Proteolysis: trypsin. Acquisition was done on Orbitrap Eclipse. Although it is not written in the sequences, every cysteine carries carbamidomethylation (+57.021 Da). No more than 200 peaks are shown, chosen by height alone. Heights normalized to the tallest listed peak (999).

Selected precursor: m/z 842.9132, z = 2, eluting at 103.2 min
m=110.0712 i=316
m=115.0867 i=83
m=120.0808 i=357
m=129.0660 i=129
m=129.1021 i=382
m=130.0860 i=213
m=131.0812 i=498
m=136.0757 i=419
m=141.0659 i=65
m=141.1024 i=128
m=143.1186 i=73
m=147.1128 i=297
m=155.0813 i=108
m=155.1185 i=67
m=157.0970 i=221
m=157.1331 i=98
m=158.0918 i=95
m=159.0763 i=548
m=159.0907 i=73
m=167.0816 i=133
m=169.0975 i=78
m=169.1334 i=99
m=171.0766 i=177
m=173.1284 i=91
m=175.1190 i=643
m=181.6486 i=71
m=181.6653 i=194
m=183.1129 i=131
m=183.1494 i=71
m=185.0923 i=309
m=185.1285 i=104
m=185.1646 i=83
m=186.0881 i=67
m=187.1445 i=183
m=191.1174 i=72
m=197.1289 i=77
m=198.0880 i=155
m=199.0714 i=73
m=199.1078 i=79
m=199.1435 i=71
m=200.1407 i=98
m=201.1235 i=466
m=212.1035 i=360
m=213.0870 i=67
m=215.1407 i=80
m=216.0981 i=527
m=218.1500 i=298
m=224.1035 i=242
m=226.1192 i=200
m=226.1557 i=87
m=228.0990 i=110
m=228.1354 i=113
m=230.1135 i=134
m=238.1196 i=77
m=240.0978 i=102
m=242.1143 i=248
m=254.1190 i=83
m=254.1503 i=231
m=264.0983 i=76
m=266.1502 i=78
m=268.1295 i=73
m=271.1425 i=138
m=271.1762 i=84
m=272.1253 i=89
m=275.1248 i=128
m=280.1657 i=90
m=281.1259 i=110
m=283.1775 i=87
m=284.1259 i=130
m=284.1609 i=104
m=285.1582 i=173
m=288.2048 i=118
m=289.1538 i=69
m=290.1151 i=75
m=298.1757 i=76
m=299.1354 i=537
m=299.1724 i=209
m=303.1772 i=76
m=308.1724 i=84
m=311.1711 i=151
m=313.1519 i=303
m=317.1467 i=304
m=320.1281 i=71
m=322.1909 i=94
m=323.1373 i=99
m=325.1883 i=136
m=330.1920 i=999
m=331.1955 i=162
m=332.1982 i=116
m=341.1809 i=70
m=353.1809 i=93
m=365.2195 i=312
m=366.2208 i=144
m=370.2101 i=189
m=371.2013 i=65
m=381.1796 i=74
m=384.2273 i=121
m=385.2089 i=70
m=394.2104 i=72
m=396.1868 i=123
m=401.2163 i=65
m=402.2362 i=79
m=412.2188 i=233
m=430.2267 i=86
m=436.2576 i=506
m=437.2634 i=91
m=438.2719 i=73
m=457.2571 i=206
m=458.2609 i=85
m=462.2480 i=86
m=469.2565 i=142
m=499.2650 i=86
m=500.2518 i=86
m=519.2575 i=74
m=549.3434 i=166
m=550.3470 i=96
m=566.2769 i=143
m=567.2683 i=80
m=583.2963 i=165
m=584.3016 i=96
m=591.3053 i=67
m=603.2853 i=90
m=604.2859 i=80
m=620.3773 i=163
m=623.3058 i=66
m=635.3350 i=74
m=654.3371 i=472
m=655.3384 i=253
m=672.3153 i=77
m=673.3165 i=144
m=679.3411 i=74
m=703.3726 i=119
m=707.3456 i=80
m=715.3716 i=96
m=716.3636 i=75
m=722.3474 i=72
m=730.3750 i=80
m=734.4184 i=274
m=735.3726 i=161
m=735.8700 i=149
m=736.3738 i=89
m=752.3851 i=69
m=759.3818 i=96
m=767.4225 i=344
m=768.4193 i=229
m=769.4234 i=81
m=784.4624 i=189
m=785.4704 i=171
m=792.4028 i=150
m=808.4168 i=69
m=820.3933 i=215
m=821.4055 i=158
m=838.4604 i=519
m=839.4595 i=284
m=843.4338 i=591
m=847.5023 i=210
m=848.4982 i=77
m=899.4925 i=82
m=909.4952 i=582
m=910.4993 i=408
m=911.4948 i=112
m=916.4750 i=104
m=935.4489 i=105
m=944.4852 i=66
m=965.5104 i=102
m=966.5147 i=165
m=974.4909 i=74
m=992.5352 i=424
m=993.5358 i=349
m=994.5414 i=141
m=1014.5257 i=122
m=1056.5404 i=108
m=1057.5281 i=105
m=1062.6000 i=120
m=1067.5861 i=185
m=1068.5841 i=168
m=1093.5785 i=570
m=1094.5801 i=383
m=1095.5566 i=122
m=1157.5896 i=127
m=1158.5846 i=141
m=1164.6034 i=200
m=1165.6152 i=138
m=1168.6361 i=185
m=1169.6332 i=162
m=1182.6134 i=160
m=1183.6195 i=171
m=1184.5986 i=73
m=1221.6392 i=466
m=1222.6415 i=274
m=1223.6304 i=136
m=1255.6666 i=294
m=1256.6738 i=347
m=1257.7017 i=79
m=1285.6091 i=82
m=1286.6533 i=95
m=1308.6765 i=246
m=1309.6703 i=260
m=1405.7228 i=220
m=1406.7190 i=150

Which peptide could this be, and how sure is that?
TNPSGATM[+15.9949]AALANFFR - 99%

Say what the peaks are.
- Imm-F, 120.0808
- y(1)-NH3, 158.0918
- y(1), 175.1190
- b(2)-H2O, 198.0880
- b(2)-NH3, 199.0714
- internal GAT-H2O, 212.1035
- b(2), 216.0981
- internal PSG-H2O, 224.1035
- internal GAT, 230.1135
- internal PSG, 242.1143
- internal NPS-H2O, 281.1259
- a(3), 285.1582
- internal M[+15.9949]AA, 290.1151
- internal NPS, 299.1354
- internal LAN, 299.1724
- b(3), 313.1519
- internal ATM[+15.9949], 320.1281
- y(2), 322.1909
- internal ALAN, 370.2101
- y(3), 469.2565
- y(4)-NH3, 566.2769
- y(4), 583.2963
- y(4) isotope, 584.3016
- y(5), 654.3371
- y(5) isotope, 655.3384
- y(14)++, 735.3726
- y(14)++ isotope, 735.8700
- y(14)++ 2nd isotope, 736.3738
- y(6), 767.4225
- y(6) isotope, 768.4193
- y(6) 2nd isotope, 769.4234
- y(7), 838.4604
- y(7) isotope, 839.4595
- y(8), 909.4952
- y(8) isotope, 910.4993
- y(8) 2nd isotope, 911.4948
- y(9)-CH4SO, 992.5352
- y(9)-CH4SO isotope, 993.5358
- y(9)-CH4SO 2nd isotope, 994.5414
- y(9), 1056.5404
- y(10)-CH4SO, 1093.5785
- y(10)-CH4SO isotope, 1094.5801
- y(10), 1157.5896
- y(10) isotope, 1158.5846
- y(12)-CH4SO, 1221.6392
- y(12)-CH4SO isotope, 1222.6415
- y(13)-CH4SO, 1308.6765
- y(13)-CH4SO isotope, 1309.6703
- y(14)-CH4SO, 1405.7228
- y(14)-CH4SO isotope, 1406.7190
Apparently also in the isolation window: SAGTLSTGYLNALAFAK (2+), giving y(1) 147.1128, b(2) 159.0763, y(2) 218.1500, b(4) 317.1467, y(3) 365.2195, y(4) 436.2576, y(5) 549.3434, y(6) 620.3773, y(7) 734.4184, y(8) 847.5023, y(10) 1067.5861, y(11) 1168.6361, y(12) 1255.6666